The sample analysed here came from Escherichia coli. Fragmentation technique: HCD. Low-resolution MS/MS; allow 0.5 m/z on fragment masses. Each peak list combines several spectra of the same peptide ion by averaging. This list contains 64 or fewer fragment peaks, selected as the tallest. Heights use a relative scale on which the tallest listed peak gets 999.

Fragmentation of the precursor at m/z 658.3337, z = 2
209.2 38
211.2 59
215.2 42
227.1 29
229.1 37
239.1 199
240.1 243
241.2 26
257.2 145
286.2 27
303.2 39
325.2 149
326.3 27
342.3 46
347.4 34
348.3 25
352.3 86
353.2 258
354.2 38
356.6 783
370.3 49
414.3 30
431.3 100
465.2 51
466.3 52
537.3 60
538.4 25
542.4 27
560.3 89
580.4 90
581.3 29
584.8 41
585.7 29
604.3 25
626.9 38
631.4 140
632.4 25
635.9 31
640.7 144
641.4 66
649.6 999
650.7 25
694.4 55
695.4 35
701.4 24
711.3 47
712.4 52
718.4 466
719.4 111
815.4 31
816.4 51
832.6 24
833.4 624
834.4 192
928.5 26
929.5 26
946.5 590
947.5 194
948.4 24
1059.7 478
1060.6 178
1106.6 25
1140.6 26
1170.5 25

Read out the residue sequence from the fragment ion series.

Charge 2+ and m/z 658.3337 put the neutral mass of the precursor at 1314.653 Da.

y-ion ladder, read starting at the C-terminus, from H2O plus a proton (19.018):
y2 303.2: +284.2 = a gap that may be F + H, or H + M(+15.99), or K/Q + R (this step gives no order)
y3 431.3: +128.1 = K/Q
y4 560.3: +129.0 = E
y5 631.4: +71.1 = A
y6 718.4: +87.0 = S
y7 833.4: +115.0 = D
y8 946.5: +113.1 = L/I
y9 1059.7: +113.2 = L/I
The last y ion falls 256.0 short of MH+, which corresponds to tentatively K/Q + K/Q

b series from the N-terminal end, starting value H+ (1.007):
b2 257.2: +256.2 = tentatively K/Q + K/Q
b3 370.3: +113.1 = L/I

Reading, N- to C-terminus: [256.2 Da]LLDSAE(K/Q)[284.2 Da] (unresolved stretches are given as masses). Each L may be isoleucine.

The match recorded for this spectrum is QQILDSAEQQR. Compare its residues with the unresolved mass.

- QQ: calculated 256.117, observed 256.2
- QR: calculated 284.160, observed 284.2
The whole peptide comes to 1314.653 Da, against 1314.653 measured.

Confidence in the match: 0.99
Matched peaks:
| m/z | ion |
|---|---|
| 229.1 | a2 |
| 239.1 | b2-H2O |
| 240.1 | b2-NH3 |
| 257.2 | b2 |
| 286.2 | y2-NH3 |
| 303.2 | y2 |
| 342.3 | a3 |
| 352.3 | b3-H2O |
| 353.2 | b3-NH3 |
| 354.2 | b3-NH3 M+1 |
| 370.3 | b3 |
| 414.3 | y3-NH3 |
| 431.3 | y3 |
| 466.3 | b4-NH3 |
| 542.4 | y4-H2O |
| 560.3 | y4 |
| 580.4 | b5-H2O |
| 631.4 | y5 |
| 632.4 | y5 M+1 |
| 649.6 | prec-H2O 2+ |
| 701.4 | y6-NH3 |
| 718.4 | y6 |
| 719.4 | y6 M+1 |
| 815.4 | y7-H2O |
| 816.4 | y7-NH3 |
| 833.4 | y7 |
| 834.4 | y7 M+1 |
| 928.5 | y8-H2O |
| 929.5 | y8-NH3 |
| 946.5 | y8 |
| 947.5 | y8 M+1 |
| 1059.7 | y9 |
| 1060.6 | y9 M+1 |